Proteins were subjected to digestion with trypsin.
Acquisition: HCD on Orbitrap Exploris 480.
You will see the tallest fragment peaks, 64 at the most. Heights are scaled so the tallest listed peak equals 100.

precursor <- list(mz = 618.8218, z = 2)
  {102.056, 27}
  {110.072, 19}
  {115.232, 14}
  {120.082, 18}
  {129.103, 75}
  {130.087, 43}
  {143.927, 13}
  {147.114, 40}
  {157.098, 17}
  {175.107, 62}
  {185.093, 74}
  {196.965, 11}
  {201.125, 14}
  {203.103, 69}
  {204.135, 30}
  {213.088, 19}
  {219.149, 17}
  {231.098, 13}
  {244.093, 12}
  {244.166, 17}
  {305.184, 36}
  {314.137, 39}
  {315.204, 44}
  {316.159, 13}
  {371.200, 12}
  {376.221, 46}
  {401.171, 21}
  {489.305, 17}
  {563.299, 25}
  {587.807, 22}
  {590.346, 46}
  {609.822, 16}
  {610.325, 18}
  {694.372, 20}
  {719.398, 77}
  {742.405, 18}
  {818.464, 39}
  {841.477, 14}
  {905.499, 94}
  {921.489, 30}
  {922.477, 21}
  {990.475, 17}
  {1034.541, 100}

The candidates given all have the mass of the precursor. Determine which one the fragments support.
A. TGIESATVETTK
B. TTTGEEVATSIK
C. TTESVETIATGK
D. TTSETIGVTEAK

It's C: TTESVETIATGK.

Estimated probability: 0.99
Peak identities: 147.114 y1 | 204.135 y2 | 305.184 y3 | 376.221 y4 | 489.305 y5 | 719.398 y7 | 818.464 y8 | 905.499 y9 | 1034.541 y10 | 203.103 b2 | 129.103 y1-H2O | 130.087 y1-NH3 | 185.093 b2-H2O | 314.137 b3-H2O | 401.171 b4-H2O | 175.107 a2 | 609.822 precursor-H2O^2 | 213.088 int TE-H2O | 231.098 int TE | 102.056 imm. E | 610.325 precursor-H2O^2 isotope